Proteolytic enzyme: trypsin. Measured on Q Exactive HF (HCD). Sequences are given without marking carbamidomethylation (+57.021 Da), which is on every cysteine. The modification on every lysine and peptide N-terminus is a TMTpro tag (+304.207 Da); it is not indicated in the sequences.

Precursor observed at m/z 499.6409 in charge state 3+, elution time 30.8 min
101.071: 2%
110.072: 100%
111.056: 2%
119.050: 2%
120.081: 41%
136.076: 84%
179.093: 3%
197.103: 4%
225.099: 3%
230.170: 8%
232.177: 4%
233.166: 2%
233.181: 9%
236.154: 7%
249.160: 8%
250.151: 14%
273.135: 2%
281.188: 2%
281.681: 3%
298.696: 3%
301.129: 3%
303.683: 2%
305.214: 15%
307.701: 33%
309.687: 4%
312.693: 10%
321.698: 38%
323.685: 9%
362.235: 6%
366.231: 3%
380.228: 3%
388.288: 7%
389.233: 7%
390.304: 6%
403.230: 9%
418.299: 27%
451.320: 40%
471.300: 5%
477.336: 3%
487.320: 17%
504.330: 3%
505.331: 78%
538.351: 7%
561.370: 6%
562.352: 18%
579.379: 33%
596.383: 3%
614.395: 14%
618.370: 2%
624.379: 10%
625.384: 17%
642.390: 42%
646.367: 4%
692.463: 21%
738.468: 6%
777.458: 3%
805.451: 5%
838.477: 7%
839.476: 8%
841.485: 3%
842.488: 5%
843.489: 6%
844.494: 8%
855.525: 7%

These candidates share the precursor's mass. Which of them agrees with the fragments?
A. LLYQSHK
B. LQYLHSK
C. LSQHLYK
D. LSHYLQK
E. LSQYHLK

D, i.e. LSHYLQK.

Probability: 0.99
Peak annotations: 451.32 -> y1 | 579.38 -> y2 | 692.46 -> y3 | 855.53 -> y4 | 418.30 -> b1 | 505.33 -> b2 | 642.39 -> b3 | 321.70 -> b3++ | 805.45 -> b4 | 403.23 -> b4++ | 561.37 -> y2-H2O | 562.35 -> y2-NH3 | 281.68 -> y2-NH3++ | 487.32 -> b2-H2O | 624.38 -> b3-H2O | 312.69 -> b3-H2O++ | 390.30 -> a1 | 477.34 -> a2 | 614.40 -> a3 | 777.46 -> a4 | 197.10 -> internal-SH-CO | 225.10 -> internal-SH | 273.14 -> internal-HY-CO | 301.13 -> internal-HY | 101.07 -> imm(Q) | 110.07 -> imm(H) | 136.08 -> imm(Y) | 305.21 -> intact tag